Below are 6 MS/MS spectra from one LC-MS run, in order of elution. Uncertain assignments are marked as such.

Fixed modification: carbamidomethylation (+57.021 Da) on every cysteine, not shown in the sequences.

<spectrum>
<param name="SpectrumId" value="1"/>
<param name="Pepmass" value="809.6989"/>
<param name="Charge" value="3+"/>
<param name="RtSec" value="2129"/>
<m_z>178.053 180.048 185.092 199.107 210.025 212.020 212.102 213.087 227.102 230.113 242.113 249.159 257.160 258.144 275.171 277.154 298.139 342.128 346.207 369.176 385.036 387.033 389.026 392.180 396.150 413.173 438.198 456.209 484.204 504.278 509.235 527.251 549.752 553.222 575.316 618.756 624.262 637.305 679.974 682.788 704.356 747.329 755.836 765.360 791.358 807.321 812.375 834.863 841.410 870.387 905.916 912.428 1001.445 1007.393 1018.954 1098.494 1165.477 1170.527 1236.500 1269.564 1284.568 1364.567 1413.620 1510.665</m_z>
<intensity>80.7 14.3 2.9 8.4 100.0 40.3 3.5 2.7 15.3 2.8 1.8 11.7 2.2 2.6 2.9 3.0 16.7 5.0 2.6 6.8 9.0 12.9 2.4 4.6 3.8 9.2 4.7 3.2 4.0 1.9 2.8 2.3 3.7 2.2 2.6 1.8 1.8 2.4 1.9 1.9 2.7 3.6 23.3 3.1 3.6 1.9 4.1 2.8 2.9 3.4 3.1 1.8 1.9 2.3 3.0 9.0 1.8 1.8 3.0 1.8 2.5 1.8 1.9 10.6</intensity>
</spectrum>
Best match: none found
Observed mass: 2426.075 Da

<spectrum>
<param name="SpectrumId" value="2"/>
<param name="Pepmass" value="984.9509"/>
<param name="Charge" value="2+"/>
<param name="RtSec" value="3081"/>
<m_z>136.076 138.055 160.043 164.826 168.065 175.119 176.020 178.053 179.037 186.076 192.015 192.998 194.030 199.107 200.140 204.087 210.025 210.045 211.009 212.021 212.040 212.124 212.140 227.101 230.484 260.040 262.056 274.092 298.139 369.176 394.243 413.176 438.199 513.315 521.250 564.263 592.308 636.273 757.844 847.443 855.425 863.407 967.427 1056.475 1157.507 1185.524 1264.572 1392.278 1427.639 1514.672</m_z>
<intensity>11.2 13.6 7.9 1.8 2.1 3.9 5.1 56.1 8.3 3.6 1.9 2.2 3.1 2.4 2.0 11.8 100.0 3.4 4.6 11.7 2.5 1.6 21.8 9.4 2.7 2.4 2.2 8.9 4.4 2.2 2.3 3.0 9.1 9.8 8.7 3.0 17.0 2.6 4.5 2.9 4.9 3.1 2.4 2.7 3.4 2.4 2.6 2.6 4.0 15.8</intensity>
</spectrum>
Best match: SNPRSLEEEKYDMSGAR
Posterior probability: 90%
Other candidates: none
Matched intensity: 13%
Observed mass: 1967.887 Da
Marked peaks: 175.119 = y1+ | 521.250 = y5+ | 636.273 = y6+ | 1056.475 = y9+ | 1185.524 = y10+ | 1427.639 = y12+ | 1514.672 = y13+ | 757.844 = y13++ | 136.076 = imm Y

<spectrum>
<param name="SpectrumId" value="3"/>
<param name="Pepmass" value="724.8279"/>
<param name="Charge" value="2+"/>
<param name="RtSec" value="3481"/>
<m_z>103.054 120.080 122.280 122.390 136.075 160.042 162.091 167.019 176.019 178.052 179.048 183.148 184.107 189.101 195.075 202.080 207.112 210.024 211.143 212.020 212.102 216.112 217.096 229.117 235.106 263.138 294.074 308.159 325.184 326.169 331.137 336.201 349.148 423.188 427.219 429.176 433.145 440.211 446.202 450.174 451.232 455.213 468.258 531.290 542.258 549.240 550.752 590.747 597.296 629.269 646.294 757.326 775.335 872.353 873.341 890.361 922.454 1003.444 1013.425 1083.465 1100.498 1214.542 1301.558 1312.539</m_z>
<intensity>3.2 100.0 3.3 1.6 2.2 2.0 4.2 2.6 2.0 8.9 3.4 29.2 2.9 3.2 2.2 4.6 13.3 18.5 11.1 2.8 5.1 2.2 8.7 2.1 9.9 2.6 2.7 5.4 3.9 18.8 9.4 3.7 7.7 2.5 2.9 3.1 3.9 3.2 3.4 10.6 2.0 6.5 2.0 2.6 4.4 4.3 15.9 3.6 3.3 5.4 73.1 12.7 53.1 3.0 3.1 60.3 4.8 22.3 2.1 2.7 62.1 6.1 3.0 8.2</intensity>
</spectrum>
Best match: YAENVPHNM[+15.9949]TEK
Posterior probability: 45%
Other candidates: YANEVPHNM[+15.9949]TEK [10%]; none of these [45%]
Observed mass: 1447.641 Da
Marked peaks, assuming the first: 775.335 = y6+ | 1214.542 = y10+ | 235.106 = b2+ | 757.326 = y6-H2O+ | 217.096 = b2-H2O+ | 207.112 = a2+ | 136.075 = imm Y

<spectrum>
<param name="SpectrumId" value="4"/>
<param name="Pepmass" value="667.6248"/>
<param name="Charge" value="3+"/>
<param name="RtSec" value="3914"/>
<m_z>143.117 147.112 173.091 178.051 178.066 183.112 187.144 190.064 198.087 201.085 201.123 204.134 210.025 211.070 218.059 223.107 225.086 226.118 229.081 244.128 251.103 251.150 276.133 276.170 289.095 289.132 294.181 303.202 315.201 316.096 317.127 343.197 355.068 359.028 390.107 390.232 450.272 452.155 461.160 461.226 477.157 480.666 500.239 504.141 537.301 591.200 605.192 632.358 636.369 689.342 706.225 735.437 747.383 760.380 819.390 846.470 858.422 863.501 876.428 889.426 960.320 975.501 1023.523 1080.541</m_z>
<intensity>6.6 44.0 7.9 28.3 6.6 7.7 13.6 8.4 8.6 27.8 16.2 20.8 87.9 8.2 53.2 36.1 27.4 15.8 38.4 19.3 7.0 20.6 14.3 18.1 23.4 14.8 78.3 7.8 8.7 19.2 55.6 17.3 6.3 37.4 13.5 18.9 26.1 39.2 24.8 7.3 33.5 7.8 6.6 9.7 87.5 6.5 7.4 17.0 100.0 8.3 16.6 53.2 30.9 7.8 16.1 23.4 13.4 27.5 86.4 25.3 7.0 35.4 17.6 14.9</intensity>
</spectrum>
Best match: CGVCGGDNTGCQVVSGVFK
Posterior probability: 99%
Other candidates: none
Matched intensity: 48%
Observed mass: 1999.853 Da
Marked peaks: 147.112 = y1+ | 294.181 = y2+ | 450.272 = y4+ | 537.301 = y5+ | 636.369 = y6+ | 735.437 = y7+ | 863.501 = y8+ | 1023.523 = y9+ | 1080.541 = y10+ | 218.059 = b2+ | 317.127 = b3+ | 477.157 = b4+ | 591.200 = b6+ | 706.225 = b7+ | 276.170 = y2-H2O+ | 846.470 = y8-NH3+ | 960.320 = b10-H2O+ | 190.064 = a2+ | 289.132 = a3+ | 226.118 = internal VSG-H2O | 244.128 = internal VSG | 289.095 = internal CQ | 343.197 = internal VVSG | 390.107 = internal CGGD

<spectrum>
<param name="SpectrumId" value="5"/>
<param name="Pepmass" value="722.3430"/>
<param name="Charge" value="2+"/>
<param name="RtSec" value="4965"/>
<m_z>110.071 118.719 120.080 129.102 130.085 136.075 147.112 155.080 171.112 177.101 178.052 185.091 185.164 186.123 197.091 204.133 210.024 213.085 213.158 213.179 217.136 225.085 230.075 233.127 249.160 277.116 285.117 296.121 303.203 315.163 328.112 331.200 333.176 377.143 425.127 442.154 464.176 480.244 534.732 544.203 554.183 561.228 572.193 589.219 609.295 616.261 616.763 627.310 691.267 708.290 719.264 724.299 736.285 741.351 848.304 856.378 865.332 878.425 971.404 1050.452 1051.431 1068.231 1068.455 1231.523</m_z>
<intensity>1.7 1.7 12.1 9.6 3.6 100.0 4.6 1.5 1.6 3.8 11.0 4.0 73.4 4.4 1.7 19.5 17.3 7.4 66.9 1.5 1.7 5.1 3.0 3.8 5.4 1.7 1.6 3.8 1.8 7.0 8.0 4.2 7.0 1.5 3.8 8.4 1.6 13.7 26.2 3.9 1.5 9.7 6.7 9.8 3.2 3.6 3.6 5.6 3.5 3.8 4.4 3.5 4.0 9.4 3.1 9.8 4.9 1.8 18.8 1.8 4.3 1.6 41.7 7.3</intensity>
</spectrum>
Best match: unknown
Observed mass: 1442.671 Da

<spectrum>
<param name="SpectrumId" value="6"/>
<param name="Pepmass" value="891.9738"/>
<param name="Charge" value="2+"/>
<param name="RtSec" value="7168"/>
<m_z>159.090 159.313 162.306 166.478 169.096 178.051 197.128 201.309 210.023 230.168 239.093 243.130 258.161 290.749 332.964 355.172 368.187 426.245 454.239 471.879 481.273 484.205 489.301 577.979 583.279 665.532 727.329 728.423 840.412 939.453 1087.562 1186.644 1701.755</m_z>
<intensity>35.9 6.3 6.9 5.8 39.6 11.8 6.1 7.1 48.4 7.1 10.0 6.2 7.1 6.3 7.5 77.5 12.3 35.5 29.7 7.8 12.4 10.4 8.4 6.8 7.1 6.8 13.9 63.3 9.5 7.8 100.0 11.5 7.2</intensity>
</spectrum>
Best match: EIPAWVPFDPAAQITK
Posterior probability: 90%
Other candidates: none
Matched intensity: 56%
Observed mass: 1781.933 Da
Marked peaks: 489.301 = y4+ | 728.423 = y7+ | 1087.562 = y10+ | 1186.644 = y11+ | 243.130 = b2+ | 355.172 = internal PAW | 368.187 = internal PAAQ | 454.239 = internal PAWV | 481.273 = internal PAAQI | 159.090 = imm W

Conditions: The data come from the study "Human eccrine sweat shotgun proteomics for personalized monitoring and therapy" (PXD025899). This sample is of Homo sapiens origin. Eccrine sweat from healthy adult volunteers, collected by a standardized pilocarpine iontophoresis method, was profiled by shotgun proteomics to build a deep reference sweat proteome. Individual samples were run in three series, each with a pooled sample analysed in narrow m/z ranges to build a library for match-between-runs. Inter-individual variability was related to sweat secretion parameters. Experimental condition: run type: pooled QC. Cleavage enzyme: trypsin. How were the spectra acquired? On Q Exactive Plus, using HCD.